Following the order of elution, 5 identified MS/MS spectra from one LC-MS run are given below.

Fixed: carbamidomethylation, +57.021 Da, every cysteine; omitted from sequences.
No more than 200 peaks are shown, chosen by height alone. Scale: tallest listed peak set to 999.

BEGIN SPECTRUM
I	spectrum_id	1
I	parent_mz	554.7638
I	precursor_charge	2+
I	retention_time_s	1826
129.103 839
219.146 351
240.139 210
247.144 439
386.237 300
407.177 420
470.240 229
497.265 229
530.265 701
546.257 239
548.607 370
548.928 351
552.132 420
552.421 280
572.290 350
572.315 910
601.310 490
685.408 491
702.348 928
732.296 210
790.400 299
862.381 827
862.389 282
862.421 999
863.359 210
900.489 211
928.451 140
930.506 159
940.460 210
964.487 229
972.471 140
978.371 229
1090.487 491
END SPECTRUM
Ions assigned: 530.265 (y5), 601.310 (y6), 702.348 (y7), 862.381 (y8), 247.144 (b2), 407.177 (b3), 219.146 (a2), 546.257 (precursor-17^2)
Possible peptides:
1) FVCTAGSPNR: 0.90
Bond coverage: 4 of 9
Protein match: Uridine phosphorylase (D915_010124, A0A4E0QUV8)
Residues: 45-54
Taxon: Fasciola hepatica

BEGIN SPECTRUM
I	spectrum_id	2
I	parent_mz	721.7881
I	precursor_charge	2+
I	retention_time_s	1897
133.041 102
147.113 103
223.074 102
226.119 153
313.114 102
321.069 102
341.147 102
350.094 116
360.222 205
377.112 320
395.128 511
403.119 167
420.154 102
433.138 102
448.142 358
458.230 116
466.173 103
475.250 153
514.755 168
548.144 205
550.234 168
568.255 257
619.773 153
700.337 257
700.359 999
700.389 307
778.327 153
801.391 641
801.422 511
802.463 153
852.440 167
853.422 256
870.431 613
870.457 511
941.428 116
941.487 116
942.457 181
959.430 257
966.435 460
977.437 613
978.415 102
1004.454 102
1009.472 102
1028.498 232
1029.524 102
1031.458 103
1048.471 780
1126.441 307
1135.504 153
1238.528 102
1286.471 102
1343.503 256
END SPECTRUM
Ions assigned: 147.113 (y1), 550.234 (y4), 778.327 (y6), 966.435 (y8), 1126.441 (y9), 1286.471 (y10), 1343.503 (y11)
Possible peptides:
1) VGCCSTDLCNEK: 0.90
Bond coverage: 7 of 11
Protein match: Uncharacterized protein (D915_008997, A0A4E0RGI9)
Residues: 84-95
Taxon: Fasciola hepatica

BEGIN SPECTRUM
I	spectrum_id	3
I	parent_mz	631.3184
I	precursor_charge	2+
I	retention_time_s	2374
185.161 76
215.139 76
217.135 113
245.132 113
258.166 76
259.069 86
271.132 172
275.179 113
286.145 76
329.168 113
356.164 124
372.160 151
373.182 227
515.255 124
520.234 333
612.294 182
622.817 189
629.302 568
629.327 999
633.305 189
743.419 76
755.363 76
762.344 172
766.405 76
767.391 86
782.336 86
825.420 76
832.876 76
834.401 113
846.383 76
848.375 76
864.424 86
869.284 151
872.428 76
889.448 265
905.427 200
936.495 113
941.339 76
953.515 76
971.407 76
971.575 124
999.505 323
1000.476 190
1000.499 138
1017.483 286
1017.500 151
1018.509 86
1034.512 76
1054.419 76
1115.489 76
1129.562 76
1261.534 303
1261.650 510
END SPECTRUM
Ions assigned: 629.327 (y5), 889.448 (y7), 1017.500 (y8), 245.132 (b2), 520.234 (b4), 633.305 (b5), 515.255 (y4-17), 612.294 (y5-17), 872.428 (y7-17), 999.505 (y8-18), 1000.476 (y8-17), 356.164 (b3-17), 217.135 (a2), 622.817 (precursor-17^2), 1018.509 (y8+i)
Possible peptides:
1) LMQM[Oxidation]IPQEQK: 0.90
Bond coverage: 4 of 9
Protein match: Receptor Mediated Endocytosis (D915_007309, A0A4E0R247)
Residues: 391-400
Taxon: Fasciola hepatica

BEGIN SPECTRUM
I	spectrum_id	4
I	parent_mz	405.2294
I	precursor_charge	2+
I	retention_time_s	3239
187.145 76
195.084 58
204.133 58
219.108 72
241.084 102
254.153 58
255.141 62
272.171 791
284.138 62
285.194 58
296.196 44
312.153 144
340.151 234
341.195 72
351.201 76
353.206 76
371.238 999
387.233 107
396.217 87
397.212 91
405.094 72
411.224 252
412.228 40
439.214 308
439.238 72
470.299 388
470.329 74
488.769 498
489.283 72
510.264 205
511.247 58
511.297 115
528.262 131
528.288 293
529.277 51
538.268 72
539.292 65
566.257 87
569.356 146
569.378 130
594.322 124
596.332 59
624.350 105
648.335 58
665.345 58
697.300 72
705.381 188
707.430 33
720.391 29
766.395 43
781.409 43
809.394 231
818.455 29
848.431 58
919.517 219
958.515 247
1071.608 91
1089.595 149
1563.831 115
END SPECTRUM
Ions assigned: 272.171 (y2), 371.238 (y3), 569.378 (y5), 285.194 (y5^2), 241.084 (b2), 340.151 (b3), 439.214 (b4), 255.141 (y2-17), 341.195 (y6-17^2), 312.153 (a3), 411.224 (a4), 396.217 (precursor-18^2), 296.196 (VVP internal), 412.228 (a4+i)
Possible peptides:
1) [Gln->pyro-Glu]-QEVVVPR: 0.95
Bond coverage: 4 of 6
Protein match: PDZ domain-containing protein (D915_003559, A0A4E0RDX9)
Residues: 93-99
Taxon: Fasciola hepatica

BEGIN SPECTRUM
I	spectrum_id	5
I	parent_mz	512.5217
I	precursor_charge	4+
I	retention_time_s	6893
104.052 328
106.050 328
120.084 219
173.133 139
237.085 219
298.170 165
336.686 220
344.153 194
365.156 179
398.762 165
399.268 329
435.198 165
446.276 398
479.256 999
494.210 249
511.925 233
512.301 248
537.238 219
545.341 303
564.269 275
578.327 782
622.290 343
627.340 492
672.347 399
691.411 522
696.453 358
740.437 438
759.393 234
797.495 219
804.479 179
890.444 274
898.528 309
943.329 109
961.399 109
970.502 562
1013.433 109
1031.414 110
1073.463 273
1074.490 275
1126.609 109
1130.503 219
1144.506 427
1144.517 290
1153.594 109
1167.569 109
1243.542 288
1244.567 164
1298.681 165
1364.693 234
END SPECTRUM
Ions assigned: 479.256 (y4), 578.327 (y5), 691.411 (y6), 1073.463 (b9), 537.238 (b9^2), 1144.506 (b10), 622.290 (b11^2), 104.052 (imm M)
Possible peptides:
1) IANDREMQDAVILVFANK: 0.90
Bond coverage: 6 of 17
Protein match: ADP-ribosylation factor 6 (D915_007918, A0A4E0R4C1)
Residues: 106-123
Taxon: Fasciola hepatica

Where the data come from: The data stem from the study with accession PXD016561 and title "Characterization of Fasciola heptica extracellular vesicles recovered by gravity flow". Sample species: Fasciola hepatica. Recorded for this sample: material: extracellular vesicles from excretory-secretory products; time: adult stage, 5 h culture; extract: gravity flow dialysis isolation. The protein sample was treated with trypsin for digestion.